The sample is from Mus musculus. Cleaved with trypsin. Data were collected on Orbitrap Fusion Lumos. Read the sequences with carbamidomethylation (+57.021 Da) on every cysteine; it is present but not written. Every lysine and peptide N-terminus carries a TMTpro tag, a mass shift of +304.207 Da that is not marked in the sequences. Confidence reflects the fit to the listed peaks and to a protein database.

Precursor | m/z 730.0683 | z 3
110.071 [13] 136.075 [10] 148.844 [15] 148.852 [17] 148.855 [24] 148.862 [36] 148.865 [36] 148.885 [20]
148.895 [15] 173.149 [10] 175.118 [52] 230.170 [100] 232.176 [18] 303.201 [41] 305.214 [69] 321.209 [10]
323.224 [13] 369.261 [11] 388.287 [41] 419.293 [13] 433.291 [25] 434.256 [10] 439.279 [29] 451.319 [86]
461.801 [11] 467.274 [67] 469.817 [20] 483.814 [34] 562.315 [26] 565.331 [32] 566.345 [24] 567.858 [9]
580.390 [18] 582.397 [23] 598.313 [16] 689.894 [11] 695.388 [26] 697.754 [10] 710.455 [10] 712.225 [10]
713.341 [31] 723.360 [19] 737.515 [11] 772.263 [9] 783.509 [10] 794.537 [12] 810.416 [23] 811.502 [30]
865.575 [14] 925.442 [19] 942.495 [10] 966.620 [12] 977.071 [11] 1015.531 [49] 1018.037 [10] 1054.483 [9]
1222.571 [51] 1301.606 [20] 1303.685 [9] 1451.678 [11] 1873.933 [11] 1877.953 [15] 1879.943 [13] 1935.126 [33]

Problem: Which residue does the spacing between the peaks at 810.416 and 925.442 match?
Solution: That is a gap of 115.026, so it matches aspartate (D) (residue mass 115.027).

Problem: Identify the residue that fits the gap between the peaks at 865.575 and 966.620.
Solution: The gap comes to 101.045. The residue that fits is threonine (T), residue mass 101.048.

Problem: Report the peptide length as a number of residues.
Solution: A total of 12 residues.

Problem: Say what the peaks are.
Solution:
m/z 451.319: y1
m/z 305.214: whole tag
m/z 1222.571: y8
m/z 483.814: b4++
m/z 695.388: y3
m/z 433.291: b3++
m/z 566.345: y2
m/z 810.416: y4
m/z 925.442: y5
m/z 865.575: b3
m/z 966.620: b4
m/z 794.537: b2
m/z 689.894: b8++
m/z 1451.678: y11
m/z 737.515: b1
m/z 369.261: b1++
m/z 1054.483: y6
m/z 567.858: b6++

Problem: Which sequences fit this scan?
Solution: KGATPAEDDEDK - 0.99

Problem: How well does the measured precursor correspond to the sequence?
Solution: The expected m/z is 730.0686, making the error -0.5 ppm.

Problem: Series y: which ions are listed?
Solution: y1, y2, y3, y4, y5, y6, y8 and y11.